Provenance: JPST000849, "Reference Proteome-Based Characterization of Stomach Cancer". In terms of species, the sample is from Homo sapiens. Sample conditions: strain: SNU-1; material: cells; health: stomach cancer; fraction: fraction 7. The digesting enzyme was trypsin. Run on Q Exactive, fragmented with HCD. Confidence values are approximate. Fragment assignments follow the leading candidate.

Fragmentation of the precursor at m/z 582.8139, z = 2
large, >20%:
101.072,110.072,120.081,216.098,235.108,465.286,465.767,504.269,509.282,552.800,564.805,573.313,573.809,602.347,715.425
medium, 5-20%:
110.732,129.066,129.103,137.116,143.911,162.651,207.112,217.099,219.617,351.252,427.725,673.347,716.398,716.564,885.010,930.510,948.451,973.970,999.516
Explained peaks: 101.07 Q immonium, 110.07 H immonium, 120.08 F immonium, 207.11 a2, 216.10 int. SQ, 217.10 b2-H2O, 235.11 b2, 351.25 y3, 465.29 y4, 465.77 y8++, 509.28 y9++, 573.81 p-H2O++, 602.35 y5, 715.43 y6, 930.51 y8
First choice: FSSQIHNLGR(+6.02)
How sure: confident
Formula: C44[13C]6H79N17O15 | Calculated mass: 1163.6143 Da | Error: -0.9 ppm | Explained intensity: 60% | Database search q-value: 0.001 | Source protein: Lysyl oxidase homolog 3 (LOXL3, P58215) | Observed mass: 1163.613 Da